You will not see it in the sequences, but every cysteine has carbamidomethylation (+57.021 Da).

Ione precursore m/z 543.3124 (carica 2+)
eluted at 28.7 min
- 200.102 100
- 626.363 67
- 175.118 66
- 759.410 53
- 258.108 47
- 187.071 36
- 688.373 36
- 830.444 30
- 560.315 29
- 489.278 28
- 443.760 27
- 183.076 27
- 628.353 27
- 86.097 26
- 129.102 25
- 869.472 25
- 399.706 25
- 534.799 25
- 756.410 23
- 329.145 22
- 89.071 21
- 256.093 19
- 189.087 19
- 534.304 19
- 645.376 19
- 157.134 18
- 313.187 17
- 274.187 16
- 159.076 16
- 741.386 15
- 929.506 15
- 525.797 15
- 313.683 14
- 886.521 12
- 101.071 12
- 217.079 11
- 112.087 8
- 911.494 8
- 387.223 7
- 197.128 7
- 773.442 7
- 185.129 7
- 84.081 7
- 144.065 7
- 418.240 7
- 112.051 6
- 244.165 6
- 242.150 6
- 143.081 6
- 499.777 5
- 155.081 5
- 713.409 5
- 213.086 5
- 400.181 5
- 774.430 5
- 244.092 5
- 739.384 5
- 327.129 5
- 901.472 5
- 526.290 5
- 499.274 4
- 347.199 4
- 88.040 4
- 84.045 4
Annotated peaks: 175.118 y1 +R, 645.376 y6, 773.442 y7 +Q, 387.223 y7^2+, 886.521 y8 +L, 443.760 y8^2+, 200.102 b2 +AQ, 313.187 b3 +L, 911.494 b9, 628.353 y6-NH3, 756.410 y7-NH3, 499.274 y9-NH3^2+, 183.076 b2-NH3, 534.304 parent-H2O^2+, 534.799 parent-NH3^2+, 84.045 imm. Q-NH3, 86.097 imm. L/I, 101.071 imm. Q, 112.087 imm. R-NH3
Candidates, best first:
1) AQLQGSAVRR 90%
Mods: none | Precursor error: +0.1 ppm | Share of listed intensity explained: 38% | Cleavages seen: 4 of 9 | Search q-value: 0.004 | Measured neutral mass: 1084.610 Da | Stretches of unproven order: A1-Q2, G5-R9

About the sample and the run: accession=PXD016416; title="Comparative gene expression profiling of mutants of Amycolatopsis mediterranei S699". Species sampled: Amycolatopsis mediterranei S699. Sample details: material: cells. For digestion, trypsin was used. Run on Q Exactive.